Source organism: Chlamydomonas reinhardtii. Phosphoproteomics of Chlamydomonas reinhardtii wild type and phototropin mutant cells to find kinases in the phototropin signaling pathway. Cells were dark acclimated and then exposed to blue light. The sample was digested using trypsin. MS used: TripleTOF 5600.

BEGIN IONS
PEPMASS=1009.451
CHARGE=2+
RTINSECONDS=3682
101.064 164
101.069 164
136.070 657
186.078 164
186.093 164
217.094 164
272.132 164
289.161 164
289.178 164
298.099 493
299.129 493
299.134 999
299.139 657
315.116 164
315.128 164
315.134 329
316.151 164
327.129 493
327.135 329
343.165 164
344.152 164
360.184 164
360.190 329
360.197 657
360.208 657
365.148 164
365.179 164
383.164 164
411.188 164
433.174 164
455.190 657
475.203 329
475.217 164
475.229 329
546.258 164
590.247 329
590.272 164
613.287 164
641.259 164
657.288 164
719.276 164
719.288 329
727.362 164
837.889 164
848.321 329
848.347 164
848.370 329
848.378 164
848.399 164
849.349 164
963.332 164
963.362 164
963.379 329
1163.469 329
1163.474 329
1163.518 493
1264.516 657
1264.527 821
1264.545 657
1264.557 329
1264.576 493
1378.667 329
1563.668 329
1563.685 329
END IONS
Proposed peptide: YYQGELTSLDEEDDAGGR - very high
Formula: C84H124N22O36 | Matched intensity: 30% | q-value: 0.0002 | Precursor neutral mass: 2016.887 Da | Order taken from the database: G4-E5, S8-L9, G16-R18
What each peak is: 289.161: y3, 360.197: y4, 475.229: y5, 590.247: y6, 719.288: y7, 848.347: y8, 963.362: y9, 1163.474: y11, 1264.527: y12, 1563.685: y15, 327.135: b2, 455.190: b3, 641.259: b5, 272.132: y3-NH3, 299.139: a2, 315.128: internal QGE, 316.151: internal SLD